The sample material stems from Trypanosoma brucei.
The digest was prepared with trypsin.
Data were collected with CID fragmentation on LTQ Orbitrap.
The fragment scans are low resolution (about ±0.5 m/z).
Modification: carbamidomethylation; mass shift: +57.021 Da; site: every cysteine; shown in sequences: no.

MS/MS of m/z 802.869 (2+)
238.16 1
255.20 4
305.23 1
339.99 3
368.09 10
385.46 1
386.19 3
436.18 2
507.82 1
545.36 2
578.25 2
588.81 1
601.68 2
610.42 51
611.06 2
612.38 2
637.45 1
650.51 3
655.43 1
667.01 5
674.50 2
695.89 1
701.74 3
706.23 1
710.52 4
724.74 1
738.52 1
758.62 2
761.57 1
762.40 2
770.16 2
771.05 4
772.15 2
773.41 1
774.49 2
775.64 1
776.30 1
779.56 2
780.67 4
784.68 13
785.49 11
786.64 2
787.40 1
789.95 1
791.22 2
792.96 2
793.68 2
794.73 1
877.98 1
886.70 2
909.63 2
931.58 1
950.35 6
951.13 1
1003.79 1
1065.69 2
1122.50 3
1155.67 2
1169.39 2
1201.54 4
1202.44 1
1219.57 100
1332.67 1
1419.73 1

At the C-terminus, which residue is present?
The residue is arginine (R).

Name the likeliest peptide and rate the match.
GQSIPGDGNETLM[Oxidation]NR
Match probability: 0.99

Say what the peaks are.
255.20 b3-H2O, 368.09 b4-H2O, 386.19 b4, 610.42 y11^2, 650.51 y5, 667.01 y12^2, 710.52 y13^2, 779.56 y6, 950.35 y8, 1122.50 y10, 1169.39 b12, 1201.54 y11-H2O, 1202.44 y11-H2O M+1, 1219.57 y11

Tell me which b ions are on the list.
b4 and b12.

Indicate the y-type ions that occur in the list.
y5, y6, y8, y10, y11, y12 and y13.

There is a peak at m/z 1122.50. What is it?
m/z 1122.50 represents y10, namely the last 10 residues (GDGNETLMNR), charge 1+.

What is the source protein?
Uncharacterized protein (Tb06.30P15.340, Q586I0), residues 537 to 551.